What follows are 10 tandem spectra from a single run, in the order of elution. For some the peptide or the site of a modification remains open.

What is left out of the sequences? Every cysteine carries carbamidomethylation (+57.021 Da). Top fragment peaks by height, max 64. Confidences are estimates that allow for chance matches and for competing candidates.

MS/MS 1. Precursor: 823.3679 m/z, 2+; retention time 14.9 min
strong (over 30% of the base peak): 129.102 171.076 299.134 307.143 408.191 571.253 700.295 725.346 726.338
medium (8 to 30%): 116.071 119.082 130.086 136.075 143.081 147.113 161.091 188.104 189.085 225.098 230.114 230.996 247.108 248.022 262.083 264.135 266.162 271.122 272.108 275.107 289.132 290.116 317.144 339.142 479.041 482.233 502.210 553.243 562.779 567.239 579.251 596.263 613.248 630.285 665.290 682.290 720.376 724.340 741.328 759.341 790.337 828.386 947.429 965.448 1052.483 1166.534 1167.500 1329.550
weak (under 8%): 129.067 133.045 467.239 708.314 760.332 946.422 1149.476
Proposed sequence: STQYNSHKEYTCK
Match confidence: 0.99
Modifications: only the fixed ones; Termini: one end was not made by the enzyme
Annotation: {"129.102": "y1-H2O", "130.086": "y1-NH3", "136.075": "immonium Y", "147.113": "y1", "161.091": "a2", "171.076": "b2-H2O", "189.085": "b2", "225.098": "internal SH", "230.114": "internal TQ", "262.083": "internal TC", "266.162": "internal HK", "289.132": "y2-H2O", "290.116": "y2-NH3", "299.134": "b3-H2O", "307.143": "y2", "317.144": "b3", "339.142": "internal NSH", "408.191": "y3", "482.233": "internal SHKE", "553.243": "y4-H2O", "571.253": "y4", "665.290": "y10++", "682.290": "y5-H2O", "700.295": "y5", "828.386": "y6", "946.422": "b8", "947.429": "y7-H2O", "965.448": "y7", "1052.483": "y8", "1166.534": "y9"}

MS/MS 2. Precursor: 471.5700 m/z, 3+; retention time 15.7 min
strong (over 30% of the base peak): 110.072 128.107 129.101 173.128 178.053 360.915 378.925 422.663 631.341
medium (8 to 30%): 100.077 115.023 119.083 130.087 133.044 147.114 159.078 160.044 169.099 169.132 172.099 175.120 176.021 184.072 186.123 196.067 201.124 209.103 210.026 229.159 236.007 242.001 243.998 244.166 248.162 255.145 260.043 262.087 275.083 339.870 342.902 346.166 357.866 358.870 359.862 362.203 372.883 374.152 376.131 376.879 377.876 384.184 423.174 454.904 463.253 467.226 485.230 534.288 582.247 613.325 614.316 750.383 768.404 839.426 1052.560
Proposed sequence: VTCNVAHPATNTK
Match confidence: 0.99
Modifications: only the fixed ones; Termini: one end was not made by the enzyme
Annotation: {"110.072": "immonium H", "129.101": "y1-H2O", "130.087": "y1-NH3", "133.044": "immonium C(cam)", "147.114": "y1", "173.128": "a2", "201.124": "b2", "248.162": "y2", "362.203": "y3", "374.152": "internal CNV", "376.131": "internal TCN", "463.253": "y4", "534.288": "y5", "613.325": "y6-H2O", "614.316": "y6-NH3", "631.341": "y6", "750.383": "y7-H2O", "768.404": "y7", "839.426": "y8", "1052.560": "y10"}

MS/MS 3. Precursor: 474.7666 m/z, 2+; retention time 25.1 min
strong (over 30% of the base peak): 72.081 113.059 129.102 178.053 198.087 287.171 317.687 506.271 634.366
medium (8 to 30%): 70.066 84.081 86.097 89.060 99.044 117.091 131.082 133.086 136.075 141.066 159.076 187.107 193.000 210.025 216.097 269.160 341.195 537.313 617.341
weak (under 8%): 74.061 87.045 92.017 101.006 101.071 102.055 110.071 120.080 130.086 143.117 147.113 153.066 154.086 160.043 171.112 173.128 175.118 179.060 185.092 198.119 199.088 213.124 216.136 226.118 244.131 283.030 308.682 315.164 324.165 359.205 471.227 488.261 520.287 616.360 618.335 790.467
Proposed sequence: ASGVPSRFK
Match confidence: 0.98
Modifications: none; Termini: one end was not made by the enzyme
Annotation: {"70.066": "immonium P", "72.081": "immonium V", "84.081": "immonium K-NH3", "120.080": "immonium F", "129.102": "y1-H2O", "130.086": "y1-NH3", "131.082": "a2", "141.066": "b2-H2O", "147.113": "y1", "159.076": "b2", "185.092": "internal PS", "198.087": "b3-H2O", "216.097": "b3", "226.118": "internal SGV-H2O", "244.131": "internal SGV", "269.160": "y4++", "287.171": "a4", "308.682": "y5-H2O++", "315.164": "b4", "317.687": "y5++", "341.195": "internal PSR", "488.261": "internal PSRF", "520.287": "y4-NH3", "537.313": "y4", "616.360": "y5-H2O", "617.341": "y5-NH3", "634.366": "y5"}

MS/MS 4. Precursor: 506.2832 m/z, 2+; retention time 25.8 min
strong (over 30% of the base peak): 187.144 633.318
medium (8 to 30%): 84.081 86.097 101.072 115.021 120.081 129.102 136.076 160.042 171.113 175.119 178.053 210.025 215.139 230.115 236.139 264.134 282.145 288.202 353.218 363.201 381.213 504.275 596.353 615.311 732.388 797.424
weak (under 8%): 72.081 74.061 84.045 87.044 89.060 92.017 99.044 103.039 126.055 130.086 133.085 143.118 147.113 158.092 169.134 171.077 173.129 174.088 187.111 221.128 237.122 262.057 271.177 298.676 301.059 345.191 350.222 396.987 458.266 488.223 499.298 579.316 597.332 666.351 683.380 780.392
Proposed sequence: TINSPLRPN
Match confidence: 0.80
Annotation: {"74.061": "a1", "86.097": "immonium L/I", "187.144": "a2", "215.139": "b2", "230.115": "y2", "298.676": "y5++", "499.298": "y4", "579.316": "y5-NH3", "596.353": "y5", "666.351": "y6-NH3", "683.380": "y6", "780.392": "y7-NH3", "797.424": "y7"}

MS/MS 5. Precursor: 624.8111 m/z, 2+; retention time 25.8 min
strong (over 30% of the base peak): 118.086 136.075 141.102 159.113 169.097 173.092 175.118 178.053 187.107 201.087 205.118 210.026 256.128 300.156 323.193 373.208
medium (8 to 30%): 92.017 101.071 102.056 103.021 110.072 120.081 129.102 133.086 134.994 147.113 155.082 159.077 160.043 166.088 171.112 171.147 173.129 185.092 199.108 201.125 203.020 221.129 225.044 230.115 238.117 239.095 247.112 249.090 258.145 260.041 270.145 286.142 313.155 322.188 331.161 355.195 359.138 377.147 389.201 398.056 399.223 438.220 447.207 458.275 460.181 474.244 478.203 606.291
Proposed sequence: ADIVM(+15.99)TQTPASV
Match confidence: 0.75
Annotation: {"101.071": "immonium Q", "118.086": "y1", "159.077": "a2", "187.107": "y2-H2O", "205.118": "y2", "238.117": "internal PAS-H2O", "256.128": "internal PAS", "258.145": "y3-H2O", "270.145": "internal TPA", "300.156": "b3", "331.161": "internal TQT", "355.195": "y4-H2O", "359.138": "internal M(+15.99)TQ-H2O", "373.208": "y4", "377.147": "internal M(+15.99)TQ", "399.223": "b4"}

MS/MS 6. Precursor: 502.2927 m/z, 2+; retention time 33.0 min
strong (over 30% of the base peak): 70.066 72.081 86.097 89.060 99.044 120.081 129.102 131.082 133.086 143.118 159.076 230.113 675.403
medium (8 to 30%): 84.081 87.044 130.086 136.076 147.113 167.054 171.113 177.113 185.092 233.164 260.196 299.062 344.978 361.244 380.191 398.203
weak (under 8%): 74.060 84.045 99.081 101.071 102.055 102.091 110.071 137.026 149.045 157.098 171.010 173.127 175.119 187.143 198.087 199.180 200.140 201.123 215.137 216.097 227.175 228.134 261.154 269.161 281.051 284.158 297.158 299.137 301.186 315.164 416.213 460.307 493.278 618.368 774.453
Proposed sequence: SAAVGGTVTIK
Match confidence: 0.99
Modifications: none; Termini: one end was not made by the enzyme
Annotation: {"72.081": "immonium V", "74.060": "immonium T", "84.081": "immonium K-NH3", "86.097": "immonium L/I", "129.102": "y1-H2O", "130.086": "y1-NH3", "131.082": "a2", "143.118": "internal AV-CO", "147.113": "y1", "157.098": "internal VG", "159.076": "b2", "171.113": "internal AV", "173.127": "internal TV-CO", "187.143": "internal TI-CO", "198.087": "internal GGT-H2O", "201.123": "internal TV", "215.137": "internal TI", "216.097": "internal GGT", "228.134": "internal AVG", "230.113": "b3", "260.196": "y2", "315.164": "internal VGGT", "361.244": "y3", "460.307": "y4", "675.403": "y7"}

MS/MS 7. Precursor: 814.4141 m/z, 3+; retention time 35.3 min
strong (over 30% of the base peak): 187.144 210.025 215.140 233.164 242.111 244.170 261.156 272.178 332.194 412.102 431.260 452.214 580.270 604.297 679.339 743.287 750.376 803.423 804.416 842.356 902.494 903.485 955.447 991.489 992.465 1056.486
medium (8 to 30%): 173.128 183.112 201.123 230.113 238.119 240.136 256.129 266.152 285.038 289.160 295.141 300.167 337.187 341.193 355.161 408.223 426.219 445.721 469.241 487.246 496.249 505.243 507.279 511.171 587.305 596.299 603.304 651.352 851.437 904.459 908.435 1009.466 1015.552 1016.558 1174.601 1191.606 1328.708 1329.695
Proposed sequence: SILEGSDEYLVCKIHYGGKNR as its M+3 isotope
Match confidence: 0.35
Annotation: {"173.128": "a2", "183.112": "b2-H2O", "201.123": "b2", "266.152": "y5++", "289.160": "y2", "587.305": "b6", "804.416": "b14++"}

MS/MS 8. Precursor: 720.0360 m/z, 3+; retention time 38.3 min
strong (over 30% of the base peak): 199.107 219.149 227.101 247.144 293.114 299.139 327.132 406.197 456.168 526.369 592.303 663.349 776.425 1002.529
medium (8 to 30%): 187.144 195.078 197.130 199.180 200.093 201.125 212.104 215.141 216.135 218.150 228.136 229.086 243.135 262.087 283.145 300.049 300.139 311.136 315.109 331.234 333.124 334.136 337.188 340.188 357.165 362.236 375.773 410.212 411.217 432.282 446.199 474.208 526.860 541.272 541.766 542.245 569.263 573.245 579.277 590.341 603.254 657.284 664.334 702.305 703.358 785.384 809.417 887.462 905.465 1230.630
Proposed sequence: VFYYEILNNPELACTLAK
Match confidence: 0.99
Modifications: only the fixed ones; Termini: one end was not made by the enzyme
Annotation: {"201.125": "y2-NH3", "218.150": "y2", "219.149": "a2", "247.144": "b2", "315.109": "internal ACT-H2O", "331.234": "y3", "333.124": "internal ACT", "340.188": "internal PEL", "406.197": "internal YEI", "410.212": "b3", "432.282": "y4", "569.263": "internal YYEI", "592.303": "y5", "663.349": "y6", "702.305": "b5", "776.425": "y7", "887.462": "y8-H2O", "905.465": "y8", "1002.529": "y9", "1230.630": "y11"}

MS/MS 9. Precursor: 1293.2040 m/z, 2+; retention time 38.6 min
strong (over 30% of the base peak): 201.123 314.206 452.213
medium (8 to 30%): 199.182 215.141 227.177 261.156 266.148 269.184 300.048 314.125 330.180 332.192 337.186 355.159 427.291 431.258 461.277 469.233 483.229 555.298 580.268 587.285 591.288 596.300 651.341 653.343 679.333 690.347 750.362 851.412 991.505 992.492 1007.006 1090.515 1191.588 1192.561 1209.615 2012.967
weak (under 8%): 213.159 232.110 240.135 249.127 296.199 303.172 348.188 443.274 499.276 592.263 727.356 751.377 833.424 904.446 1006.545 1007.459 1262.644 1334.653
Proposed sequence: TVLIFPPAADQVATGTVTIVCVANK
Match confidence: 0.90
Modifications: only the fixed ones; Termini: one end was not made by the enzyme
Annotation: {"201.123": "b2", "240.135": "internal PAA", "261.156": "y2", "266.148": "internal PPA", "296.199": "b3-H2O", "314.206": "b3", "332.192": "y3", "337.186": "internal PPAA", "355.159": "internal PAAD", "427.291": "b4", "431.258": "y4", "452.213": "internal PPAAD", "580.268": "internal PPAADQ", "591.288": "y5", "690.347": "y6", "1006.545": "y20++"}

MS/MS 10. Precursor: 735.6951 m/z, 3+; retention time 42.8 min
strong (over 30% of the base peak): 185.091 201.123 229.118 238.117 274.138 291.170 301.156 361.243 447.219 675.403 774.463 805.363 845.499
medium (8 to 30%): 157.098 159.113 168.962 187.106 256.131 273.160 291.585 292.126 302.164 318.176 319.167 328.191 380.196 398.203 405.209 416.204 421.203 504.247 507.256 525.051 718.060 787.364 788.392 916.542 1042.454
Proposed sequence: (+42.01)-IYQGTEADSIFSGFLIFPSA
Match confidence: 0.40
Annotation: {"256.131": "y3-H2O", "274.138": "y3", "291.170": "a2", "292.126": "internal FSG", "301.156": "b2-H2O", "318.176": "internal GFL", "319.167": "b2", "405.209": "internal IFSG", "421.203": "y4", "447.219": "b3", "504.247": "b4", "787.364": "b7-H2O", "805.363": "b7"}

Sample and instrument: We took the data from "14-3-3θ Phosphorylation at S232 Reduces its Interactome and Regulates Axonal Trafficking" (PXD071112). Source species: Mus musculus. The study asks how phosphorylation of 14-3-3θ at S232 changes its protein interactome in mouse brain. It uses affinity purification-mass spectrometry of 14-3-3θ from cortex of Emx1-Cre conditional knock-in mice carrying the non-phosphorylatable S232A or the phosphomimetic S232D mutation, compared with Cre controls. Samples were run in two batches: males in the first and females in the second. Sample conditions: material: cerebral cortex; genotype: Cre control; sex: male; time: 3 months of age; extract: anti-14-3-3θ immunoprecipitation. enzyme=trypsin. For these measurements the instrument was LTQ Orbitrap Velos and fragmentation was done by HCD.